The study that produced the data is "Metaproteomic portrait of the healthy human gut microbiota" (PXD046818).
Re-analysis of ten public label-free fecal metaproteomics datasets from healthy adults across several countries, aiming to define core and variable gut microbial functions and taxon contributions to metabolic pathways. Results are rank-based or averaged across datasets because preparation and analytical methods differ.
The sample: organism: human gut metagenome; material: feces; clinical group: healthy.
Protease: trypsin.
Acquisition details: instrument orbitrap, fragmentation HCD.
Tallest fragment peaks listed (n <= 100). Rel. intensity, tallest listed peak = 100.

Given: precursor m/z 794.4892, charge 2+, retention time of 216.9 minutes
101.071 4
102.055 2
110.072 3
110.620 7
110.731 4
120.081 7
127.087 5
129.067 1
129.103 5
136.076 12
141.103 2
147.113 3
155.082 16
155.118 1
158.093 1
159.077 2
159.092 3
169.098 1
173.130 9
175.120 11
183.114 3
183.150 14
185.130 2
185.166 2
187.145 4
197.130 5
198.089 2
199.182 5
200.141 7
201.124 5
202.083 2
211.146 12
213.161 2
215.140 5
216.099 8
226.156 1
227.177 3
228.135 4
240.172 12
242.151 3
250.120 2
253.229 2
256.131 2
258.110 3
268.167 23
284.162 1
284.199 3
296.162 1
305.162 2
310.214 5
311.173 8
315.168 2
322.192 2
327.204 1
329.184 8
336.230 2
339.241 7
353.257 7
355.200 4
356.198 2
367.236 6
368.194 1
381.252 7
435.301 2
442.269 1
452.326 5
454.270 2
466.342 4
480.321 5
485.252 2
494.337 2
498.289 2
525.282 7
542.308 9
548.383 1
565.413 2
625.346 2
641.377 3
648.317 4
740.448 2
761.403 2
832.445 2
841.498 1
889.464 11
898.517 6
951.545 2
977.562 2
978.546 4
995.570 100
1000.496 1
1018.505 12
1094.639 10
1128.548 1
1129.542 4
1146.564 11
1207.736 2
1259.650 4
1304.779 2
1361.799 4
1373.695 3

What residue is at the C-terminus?
R (arginine).

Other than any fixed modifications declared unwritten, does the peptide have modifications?
No reportable modification.

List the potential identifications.
LLGPIVPGTVVPNGVR (99%)

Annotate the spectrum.
175.120 -> y1; 542.308 -> y5; 641.377 -> y6; 740.448 -> y7; 841.498 -> y8; 898.517 -> y9; 995.570 -> y10; 498.289 -> y10^2+; 1094.639 -> y11; 1304.779 -> y13; 1361.799 -> y14; 227.177 -> b2; 284.199 -> b3; 381.252 -> b4; 494.337 -> b5; 158.093 -> y1-NH3; 525.282 -> y5-NH3; 977.562 -> y10-H2O; 978.546 -> y10-NH3; 199.182 -> a2; 353.257 -> a4; 466.342 -> a5; 256.131 -> int(PGT); 268.167 -> int(LGP); 310.214 -> int(PIV); 311.173 -> int(VPN); 355.200 -> int(VPGT); 367.236 -> int(GPIV); 368.194 -> int(VPNG); 454.270 -> int(PGTVV)